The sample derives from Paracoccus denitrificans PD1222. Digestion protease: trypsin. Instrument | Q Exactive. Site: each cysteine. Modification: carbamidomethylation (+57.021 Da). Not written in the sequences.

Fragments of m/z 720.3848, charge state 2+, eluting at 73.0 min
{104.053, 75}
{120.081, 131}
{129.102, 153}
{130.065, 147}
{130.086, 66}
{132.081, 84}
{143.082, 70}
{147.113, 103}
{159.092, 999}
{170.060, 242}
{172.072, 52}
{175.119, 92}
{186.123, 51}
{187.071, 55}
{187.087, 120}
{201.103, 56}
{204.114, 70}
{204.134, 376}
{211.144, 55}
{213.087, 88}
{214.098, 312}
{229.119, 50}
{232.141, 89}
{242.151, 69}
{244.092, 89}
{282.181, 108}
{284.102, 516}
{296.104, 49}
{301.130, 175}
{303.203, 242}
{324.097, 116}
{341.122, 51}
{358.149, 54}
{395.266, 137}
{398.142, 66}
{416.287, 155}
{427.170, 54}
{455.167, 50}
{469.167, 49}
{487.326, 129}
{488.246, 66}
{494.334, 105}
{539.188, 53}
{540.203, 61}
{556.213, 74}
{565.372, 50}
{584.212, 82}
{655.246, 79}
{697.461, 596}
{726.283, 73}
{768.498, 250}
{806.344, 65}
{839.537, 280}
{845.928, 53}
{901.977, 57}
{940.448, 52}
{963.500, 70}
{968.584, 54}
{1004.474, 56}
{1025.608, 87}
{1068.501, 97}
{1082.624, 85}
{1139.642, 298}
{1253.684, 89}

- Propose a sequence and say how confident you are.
  WNGGGEAAPLALVGK, 0.99

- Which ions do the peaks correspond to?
  147.113 y1; 204.134 y2; 303.203 y3; 416.287 y4; 487.326 y5; 697.461 y7; 768.498 y8; 839.537 y9; 968.584 y10; 1025.608 y11; 1082.624 y12; 1139.642 y13; 1253.684 y14; 301.130 b2; 358.149 b3; 129.102 y1-H2O; 130.086 y1-NH3; 186.123 y2-H2O; 284.102 b2-NH3; 341.122 b3-NH3; 398.142 b4-NH3; 455.167 b5-NH3; 584.212 b6-NH3; 655.246 b7-NH3; 726.283 b8-NH3; 143.082 internal-AA; 172.072 internal-NG; 187.071 internal-GE; 211.144 internal-PL; 244.092 internal-GGE; 282.181 internal-APL; 395.266 internal-PLAL; 494.334 internal-PLALV; 159.092 imm. W

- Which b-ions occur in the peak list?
  b2 and b3.